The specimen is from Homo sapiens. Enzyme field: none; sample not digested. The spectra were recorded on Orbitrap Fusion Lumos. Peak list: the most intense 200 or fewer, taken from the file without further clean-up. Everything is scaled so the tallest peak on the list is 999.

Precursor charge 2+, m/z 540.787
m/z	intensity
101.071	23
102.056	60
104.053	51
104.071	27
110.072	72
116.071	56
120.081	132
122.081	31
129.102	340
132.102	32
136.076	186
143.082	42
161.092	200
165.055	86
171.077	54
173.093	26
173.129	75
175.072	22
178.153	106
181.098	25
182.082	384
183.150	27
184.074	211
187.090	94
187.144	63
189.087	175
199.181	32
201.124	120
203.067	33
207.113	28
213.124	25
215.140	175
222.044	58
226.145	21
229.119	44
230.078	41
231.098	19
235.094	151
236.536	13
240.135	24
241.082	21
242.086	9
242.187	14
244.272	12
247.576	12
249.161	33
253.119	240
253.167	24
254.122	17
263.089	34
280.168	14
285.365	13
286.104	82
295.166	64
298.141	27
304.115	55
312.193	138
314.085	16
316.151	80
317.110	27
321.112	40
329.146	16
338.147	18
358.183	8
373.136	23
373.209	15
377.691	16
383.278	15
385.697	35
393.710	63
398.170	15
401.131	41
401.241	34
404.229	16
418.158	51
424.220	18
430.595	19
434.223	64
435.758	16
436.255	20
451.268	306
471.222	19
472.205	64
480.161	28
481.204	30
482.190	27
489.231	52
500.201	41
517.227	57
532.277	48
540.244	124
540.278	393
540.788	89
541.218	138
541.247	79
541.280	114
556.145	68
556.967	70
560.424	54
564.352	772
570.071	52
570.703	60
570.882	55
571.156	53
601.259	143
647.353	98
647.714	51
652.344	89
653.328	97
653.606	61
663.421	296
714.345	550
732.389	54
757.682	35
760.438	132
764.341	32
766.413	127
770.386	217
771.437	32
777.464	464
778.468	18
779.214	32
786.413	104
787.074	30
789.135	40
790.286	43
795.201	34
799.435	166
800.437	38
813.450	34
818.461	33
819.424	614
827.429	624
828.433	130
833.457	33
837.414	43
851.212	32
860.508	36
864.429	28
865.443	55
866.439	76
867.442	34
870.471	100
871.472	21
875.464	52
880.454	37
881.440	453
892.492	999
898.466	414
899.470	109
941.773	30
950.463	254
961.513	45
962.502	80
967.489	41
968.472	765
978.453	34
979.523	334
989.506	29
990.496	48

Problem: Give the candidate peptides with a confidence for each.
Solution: TSDNVIRIY
How sure: 0.99

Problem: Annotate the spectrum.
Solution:
136.076: imm Y
161.092: a2
171.077: b2-H2O
182.082: y1
189.087: b2
286.104: b3-H2O
295.166: y2
304.115: b3
317.110: internal SDN
329.146: internal DNV
383.278: internal IRI
393.710: b7++
401.131: b4-NH3
418.158: b4
451.268: y3
489.231: a5
500.201: b5-NH3
517.227: b5
532.277: p-NH3++
540.788: p++
564.352: y4
663.421: y5
760.438: y6-NH3
777.464: y6
778.468: y6 M+1
786.413: b7
875.464: y7-NH3
892.492: y7
961.513: y8-H2O
962.502: y8-NH3
979.523: y8
Probable co-eluting peptide: ISDLIRDSY (2+, m/z 541.28): b2 201.124, b3 316.151, y4 540.244, y5 653.328, y6 766.413, b7 813.450, y7 881.440, y8 968.472